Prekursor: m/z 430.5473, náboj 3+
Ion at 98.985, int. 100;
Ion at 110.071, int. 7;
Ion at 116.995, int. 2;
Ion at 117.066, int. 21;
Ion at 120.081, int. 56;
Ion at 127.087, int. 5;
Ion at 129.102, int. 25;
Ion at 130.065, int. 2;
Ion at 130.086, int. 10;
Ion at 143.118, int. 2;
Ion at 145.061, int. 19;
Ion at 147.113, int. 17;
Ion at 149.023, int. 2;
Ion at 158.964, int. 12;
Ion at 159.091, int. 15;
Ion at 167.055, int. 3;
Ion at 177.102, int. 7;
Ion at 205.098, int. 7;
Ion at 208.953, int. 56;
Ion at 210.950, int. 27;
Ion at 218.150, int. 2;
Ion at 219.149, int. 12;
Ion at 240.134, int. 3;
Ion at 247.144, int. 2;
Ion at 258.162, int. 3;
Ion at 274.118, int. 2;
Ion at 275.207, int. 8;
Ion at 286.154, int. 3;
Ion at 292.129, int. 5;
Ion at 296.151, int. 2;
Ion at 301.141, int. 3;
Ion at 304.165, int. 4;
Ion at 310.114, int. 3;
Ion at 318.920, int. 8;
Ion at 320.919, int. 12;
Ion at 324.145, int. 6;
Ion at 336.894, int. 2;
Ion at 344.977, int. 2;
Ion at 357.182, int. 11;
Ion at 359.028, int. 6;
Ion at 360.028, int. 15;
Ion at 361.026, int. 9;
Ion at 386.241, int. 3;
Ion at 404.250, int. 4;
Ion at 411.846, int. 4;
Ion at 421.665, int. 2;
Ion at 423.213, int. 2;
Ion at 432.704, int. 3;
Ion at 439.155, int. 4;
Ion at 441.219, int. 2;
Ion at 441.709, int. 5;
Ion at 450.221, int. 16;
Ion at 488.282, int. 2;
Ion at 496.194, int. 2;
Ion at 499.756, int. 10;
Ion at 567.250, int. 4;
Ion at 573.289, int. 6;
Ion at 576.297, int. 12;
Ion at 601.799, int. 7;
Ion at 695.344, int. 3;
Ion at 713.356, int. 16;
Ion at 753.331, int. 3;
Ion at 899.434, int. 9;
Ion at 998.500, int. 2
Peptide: SGFVWHGDEKK [firm]
Formula: C59H84N16O17; Monoisotopic mass: 1288.6200 Da; Intensity explained: 55%; Backbone bonds with an ion: 9 of 10; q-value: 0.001; Measured neutral mass: 1288.620 Da; Order taken from the database: G7-D8
Ion assignments: 147.113 [y1] | 275.207 [y2] | 404.250 [y3] | 576.297 [y5] | 713.356 [y6] | 357.182 [y6(2+)] | 899.434 [y7] | 450.221 [y7(2+)] | 998.500 [y8] | 499.756 [y8(2+)] | 573.289 [y9(2+)] | 601.799 [y10(2+)] | 145.061 [b2] | 292.129 [b3] | 129.102 [y1-H2O] | 130.086 [y1-NH3] | 386.241 [y3-H2O] | 695.344 [y6-H2O] | 441.219 [y7-H2O(2+)] | 441.709 [y7-NH3(2+)] | 274.118 [b3-H2O] | 117.066 [a2] | 177.102 [internal GF-CO] | 205.098 [internal GF] | 219.149 [internal FV-CO] | 247.144 [internal FV] | 258.162 [internal VW-CO] | 286.154 [internal VW] | 296.151 [internal WH-CO] | 304.165 [internal GFV] | 310.114 [internal HGD] | 324.145 [internal WH] | 423.213 [internal VWH] | 439.155 [internal HGDE] | 496.194 [internal WHGD] | 110.071 [imm H] | 120.081 [imm F] | 159.091 [imm W]

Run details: The specimen is from Arabidopsis thaliana. Recorded for this sample: material: seedling nuclei; time: 10 days old; treatment: GFP immunoprecipitation; extract: anti-GFP pull-down of cross-linked nuclear extract. The protein sample was treated with trypsin for digestion. MS instrument: Q Exactive | fragmentation: HCD.